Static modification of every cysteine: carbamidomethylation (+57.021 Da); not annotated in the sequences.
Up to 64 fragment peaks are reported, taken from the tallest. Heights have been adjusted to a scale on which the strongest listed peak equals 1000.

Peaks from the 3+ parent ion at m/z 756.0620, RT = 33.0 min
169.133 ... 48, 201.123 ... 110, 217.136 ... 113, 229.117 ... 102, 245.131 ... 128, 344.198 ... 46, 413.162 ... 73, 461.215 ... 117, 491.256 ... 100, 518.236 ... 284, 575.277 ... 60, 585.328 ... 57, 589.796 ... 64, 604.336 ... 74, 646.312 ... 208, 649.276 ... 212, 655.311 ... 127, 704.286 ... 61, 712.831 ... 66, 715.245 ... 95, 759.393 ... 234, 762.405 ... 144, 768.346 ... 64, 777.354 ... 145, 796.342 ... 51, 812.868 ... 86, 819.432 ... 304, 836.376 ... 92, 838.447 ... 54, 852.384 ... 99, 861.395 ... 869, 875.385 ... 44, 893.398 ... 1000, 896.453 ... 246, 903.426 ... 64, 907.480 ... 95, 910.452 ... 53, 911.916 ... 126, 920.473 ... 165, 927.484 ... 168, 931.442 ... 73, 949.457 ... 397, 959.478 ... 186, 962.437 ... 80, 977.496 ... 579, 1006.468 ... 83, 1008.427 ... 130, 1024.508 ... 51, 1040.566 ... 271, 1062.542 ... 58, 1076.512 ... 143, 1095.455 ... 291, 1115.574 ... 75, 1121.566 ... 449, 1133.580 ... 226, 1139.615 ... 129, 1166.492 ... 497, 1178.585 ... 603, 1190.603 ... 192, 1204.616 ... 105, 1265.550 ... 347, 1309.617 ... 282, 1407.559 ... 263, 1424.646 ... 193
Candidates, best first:
1) GTDGKVDYLIAGVGTGGTITGTGR [highly likely]
PTMs: none; Calculated mass: 2265.1601 Da; Error: +1.8 ppm; Matched intensity: 24%; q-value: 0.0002; Protein match: Cysteine synthase (A6XGU9); Location: 179-202; Order not shown by the fragments: G1-Y8, G17-T18, T20-R24
Ion assignments:
169.133 ... 48 ?, 201.123 ... 110 ?, 217.136 ... 113 ?, 229.117 ... 102 ?, 245.131 ... 128 ?, 344.198 ... 46 ?, 413.162 ... 73 ?, 461.215 ... 117 ?, 491.256 ... 100 y5, 518.236 ... 284 ?, 575.277 ... 60 ?, 585.328 ... 57 ?, 589.796 ... 64 ?, 604.336 ... 74 y6, 646.312 ... 208 ?, 649.276 ... 212 ?, 655.311 ... 127 b7-18, 704.286 ... 61 ?, 712.831 ... 66 ?, 715.245 ... 95 ?, 759.393 ... 234 ?, 762.405 ... 144 y8, 768.346 ... 64 ?, 777.354 ... 145 ?, 796.342 ... 51 ?, 812.868 ... 86 ?, 819.432 ... 304 y9, 836.376 ... 92 b8, 838.447 ... 54 ?, 852.384 ... 99 ?, 861.395 ... 869 ?, 875.385 ... 44 ?, 893.398 ... 1000 ?, 896.453 ... 246 ?, 903.426 ... 64 ?, 907.480 ... 95 ?, 910.452 ... 53 ?, 911.916 ... 126 ?, 920.473 ... 165 y10, 927.484 ... 168 ?, 931.442 ... 73 b9-18, 949.457 ... 397 b9, 959.478 ... 186 y11-18, 962.437 ... 80 ?, 977.496 ... 579 y11, 1006.468 ... 83 ?, 1008.427 ... 130 ?, 1024.508 ... 51 ?, 1040.566 ... 271 ?, 1062.542 ... 58 b10, 1076.512 ... 143 ?, 1095.455 ... 291 ?, 1115.574 ... 75 b11-18, 1121.566 ... 449 ?, 1133.580 ... 226 b11, 1139.615 ... 129 ?, 1166.492 ... 497 ?, 1178.585 ... 603 ?, 1190.603 ... 192 b12, 1204.616 ... 105 y14, 1265.550 ... 347 ?, 1309.617 ... 282 ?, 1407.559 ... 263 ?, 1424.646 ... 193 ?
Probably co-isolated: DLITTPAEDMGPQHLAAEAER (3+, m/z 755.69): b2 at 229.12, y5 at 575.28, y6 at 646.31, y7 at 759.39, y8 at 896.45, y9 at 1024.51, y10 at 1121.57, y11 at 1178.59, y12 at 1309.62, y13 at 1424.65

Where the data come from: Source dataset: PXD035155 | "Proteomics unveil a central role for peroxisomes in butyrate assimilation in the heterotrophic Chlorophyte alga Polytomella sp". In terms of species, the sample is from Polytomella sp. SAG 198.80. Digest: trypsin. Acquisition was done on Q Exactive HF.